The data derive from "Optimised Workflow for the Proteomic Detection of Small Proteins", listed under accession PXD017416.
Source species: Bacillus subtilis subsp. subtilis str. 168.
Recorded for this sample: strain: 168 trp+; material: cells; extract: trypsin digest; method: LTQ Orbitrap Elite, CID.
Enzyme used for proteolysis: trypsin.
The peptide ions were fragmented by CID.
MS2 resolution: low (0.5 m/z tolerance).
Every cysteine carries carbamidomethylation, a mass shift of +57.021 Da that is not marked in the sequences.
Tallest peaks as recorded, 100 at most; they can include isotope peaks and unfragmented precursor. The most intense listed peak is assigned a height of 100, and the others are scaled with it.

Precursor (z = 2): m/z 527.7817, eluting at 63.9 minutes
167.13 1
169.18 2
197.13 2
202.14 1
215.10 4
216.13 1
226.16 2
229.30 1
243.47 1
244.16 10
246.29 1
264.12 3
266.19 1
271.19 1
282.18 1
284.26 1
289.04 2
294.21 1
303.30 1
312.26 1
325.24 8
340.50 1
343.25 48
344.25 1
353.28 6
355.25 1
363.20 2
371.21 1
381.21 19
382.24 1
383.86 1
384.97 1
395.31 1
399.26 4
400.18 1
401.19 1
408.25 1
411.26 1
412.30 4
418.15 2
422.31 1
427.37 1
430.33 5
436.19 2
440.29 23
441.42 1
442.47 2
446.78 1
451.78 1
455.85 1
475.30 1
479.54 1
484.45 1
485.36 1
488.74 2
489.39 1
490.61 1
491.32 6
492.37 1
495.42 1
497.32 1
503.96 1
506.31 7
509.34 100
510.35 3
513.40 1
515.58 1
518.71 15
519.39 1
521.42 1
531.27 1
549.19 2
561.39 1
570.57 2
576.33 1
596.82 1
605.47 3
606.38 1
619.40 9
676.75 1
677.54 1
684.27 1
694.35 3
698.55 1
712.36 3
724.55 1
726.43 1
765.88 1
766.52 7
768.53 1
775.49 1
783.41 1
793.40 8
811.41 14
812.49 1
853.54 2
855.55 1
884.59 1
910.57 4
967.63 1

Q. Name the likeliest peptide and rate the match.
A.
1) SGGSFIYVPK, probability 0.99

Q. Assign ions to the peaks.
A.
  244.16 y2
  343.25 y3
  506.31 y4
  619.40 y5
  766.52 y6
  910.57 y8
  436.19 b5
  549.19 b6
  712.36 b7
  811.41 b8
  325.24 y3-H2O
  418.15 b5-H2O
  694.35 b7-H2O
  793.40 b8-H2O
  518.71 precursor-H2O++
  812.49 b8 iso1

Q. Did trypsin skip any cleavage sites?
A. No missed sites.